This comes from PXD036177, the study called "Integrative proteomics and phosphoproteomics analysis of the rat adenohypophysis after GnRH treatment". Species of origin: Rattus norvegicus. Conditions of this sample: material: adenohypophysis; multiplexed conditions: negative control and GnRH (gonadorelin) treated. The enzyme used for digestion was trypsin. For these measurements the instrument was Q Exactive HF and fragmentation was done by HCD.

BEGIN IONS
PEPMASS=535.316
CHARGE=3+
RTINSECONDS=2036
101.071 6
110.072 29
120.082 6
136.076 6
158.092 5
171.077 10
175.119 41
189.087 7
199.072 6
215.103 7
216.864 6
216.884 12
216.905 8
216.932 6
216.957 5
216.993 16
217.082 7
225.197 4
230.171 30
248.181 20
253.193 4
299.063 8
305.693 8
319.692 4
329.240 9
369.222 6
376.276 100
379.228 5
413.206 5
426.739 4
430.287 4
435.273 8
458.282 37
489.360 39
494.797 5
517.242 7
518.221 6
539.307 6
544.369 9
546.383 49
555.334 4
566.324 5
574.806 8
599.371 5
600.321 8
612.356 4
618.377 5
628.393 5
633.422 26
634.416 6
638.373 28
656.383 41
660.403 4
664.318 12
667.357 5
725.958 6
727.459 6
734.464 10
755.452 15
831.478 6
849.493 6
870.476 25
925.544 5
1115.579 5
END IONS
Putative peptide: (tmt)-VEPTVDTSGIK(tmt)
Match probability: 99%
Matched intensity: 56% | Bonds covered: 9 of 10 | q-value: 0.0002 | Protein match: Filamin B (Flnb, A0A0G2JXT8) | Protein positions: 1222-1232 | Precursor neutral mass: 1602.926 Da | Residues whose order the peaks leave open: T7-S8
Fragment matches:
internal-TS-18: 171.077
internal-TS: 189.087
internal-DT-18: 199.072
internal-VD: 215.103
internal-DT: 217.082
tag ion: 230.171
b(1): 329.240
y(1): 376.276
internal-PTVD: 413.206
a(2): 430.287
b(2): 458.282
y(2): 489.360
y(3): 546.383
b(3): 555.334
b(4)-18: 638.373
b(4): 656.383
a(5): 727.459
y(5): 734.464
b(5): 755.452
y(6)-18: 831.478
y(6): 849.493
b(6): 870.476
b(9): 1115.579